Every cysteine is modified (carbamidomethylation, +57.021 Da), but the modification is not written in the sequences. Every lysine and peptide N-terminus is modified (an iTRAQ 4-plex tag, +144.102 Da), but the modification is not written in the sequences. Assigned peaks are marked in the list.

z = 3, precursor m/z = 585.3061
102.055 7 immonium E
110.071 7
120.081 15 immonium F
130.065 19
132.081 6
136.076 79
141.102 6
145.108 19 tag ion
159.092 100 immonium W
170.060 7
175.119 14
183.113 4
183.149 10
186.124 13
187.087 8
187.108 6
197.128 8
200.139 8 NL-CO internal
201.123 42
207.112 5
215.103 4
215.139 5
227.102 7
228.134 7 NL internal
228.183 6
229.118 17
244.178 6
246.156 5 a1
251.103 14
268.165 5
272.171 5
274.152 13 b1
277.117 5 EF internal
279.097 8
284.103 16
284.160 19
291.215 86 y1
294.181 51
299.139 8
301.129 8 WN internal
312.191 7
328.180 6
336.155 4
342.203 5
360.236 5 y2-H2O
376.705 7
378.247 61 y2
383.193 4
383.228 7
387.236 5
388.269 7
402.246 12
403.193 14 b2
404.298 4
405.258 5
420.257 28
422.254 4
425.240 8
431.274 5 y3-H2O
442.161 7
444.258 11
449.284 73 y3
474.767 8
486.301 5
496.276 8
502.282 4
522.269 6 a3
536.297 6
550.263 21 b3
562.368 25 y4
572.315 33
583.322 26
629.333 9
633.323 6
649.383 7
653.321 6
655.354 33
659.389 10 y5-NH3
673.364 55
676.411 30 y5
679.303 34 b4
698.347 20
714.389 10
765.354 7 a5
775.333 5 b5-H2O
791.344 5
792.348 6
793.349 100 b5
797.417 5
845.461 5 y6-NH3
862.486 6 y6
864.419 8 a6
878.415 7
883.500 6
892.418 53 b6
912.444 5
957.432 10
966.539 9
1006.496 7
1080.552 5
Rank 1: EEFENVWNLASK (0.99)
PTMs: only the fixed ones
Precursor mass error: +2.2 ppm
Explained intensity: 47%
Backbone bonds with an ion: 11 of 11
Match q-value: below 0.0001
Order not shown by the fragments: none

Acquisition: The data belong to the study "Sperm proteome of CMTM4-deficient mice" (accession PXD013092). The sample is from Mus musculus. Sample details: material: sperm; itraq mix: Cmtm4 knockout and wild type. The digest was prepared with trypsin. Which instrument? Q Exactive.